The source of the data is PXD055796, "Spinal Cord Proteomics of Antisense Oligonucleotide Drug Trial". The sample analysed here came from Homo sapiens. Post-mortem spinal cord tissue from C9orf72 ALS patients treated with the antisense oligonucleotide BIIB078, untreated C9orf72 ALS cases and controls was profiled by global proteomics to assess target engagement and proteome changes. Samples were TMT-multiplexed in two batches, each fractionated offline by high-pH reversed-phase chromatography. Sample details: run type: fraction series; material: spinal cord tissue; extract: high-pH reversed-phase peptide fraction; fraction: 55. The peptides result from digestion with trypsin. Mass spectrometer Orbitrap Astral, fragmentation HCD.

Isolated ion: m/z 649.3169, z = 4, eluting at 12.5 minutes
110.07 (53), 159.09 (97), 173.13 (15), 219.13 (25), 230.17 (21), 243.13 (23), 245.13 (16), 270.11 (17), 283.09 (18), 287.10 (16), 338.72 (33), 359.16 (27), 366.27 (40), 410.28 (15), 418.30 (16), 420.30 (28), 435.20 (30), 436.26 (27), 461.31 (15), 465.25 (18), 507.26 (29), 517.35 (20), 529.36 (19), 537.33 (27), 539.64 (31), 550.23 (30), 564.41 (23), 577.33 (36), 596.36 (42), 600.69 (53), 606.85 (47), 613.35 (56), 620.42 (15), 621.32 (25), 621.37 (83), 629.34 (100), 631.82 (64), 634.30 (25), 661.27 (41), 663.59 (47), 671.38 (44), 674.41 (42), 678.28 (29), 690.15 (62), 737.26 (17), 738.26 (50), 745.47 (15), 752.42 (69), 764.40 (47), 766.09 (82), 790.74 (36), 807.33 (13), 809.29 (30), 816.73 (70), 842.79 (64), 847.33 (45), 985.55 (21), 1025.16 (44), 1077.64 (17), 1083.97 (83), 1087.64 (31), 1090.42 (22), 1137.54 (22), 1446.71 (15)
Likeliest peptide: [+304.2071]-IIDVVQDHYVDWEQDMER
Match confidence: 90%
Modifications: a TMTpro tag on the N-terminus
Chemical formula: C108[13C]7H173N27[15N]2O37S
Monoisotopic mass: 2593.2443 Da
Precursor mass error: -2.3 ppm
Intensity explained: 17%
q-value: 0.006
Protein: LEM domain-containing protein 2 (LEMD2, Q8NC56)
Protein positions: 418-435
Precursor neutral mass: 2593.238 Da
Peak assignments:
imm(H)	110.07
imm(W)	159.09
b1+	418.30
y3+	435.20
y4+	550.23
y5-NH3+	661.27
y5+	678.28
b4+	745.47
y6+	807.33
b7+	1087.64
y8-H2O+	1090.42
b16-NH3++	1137.54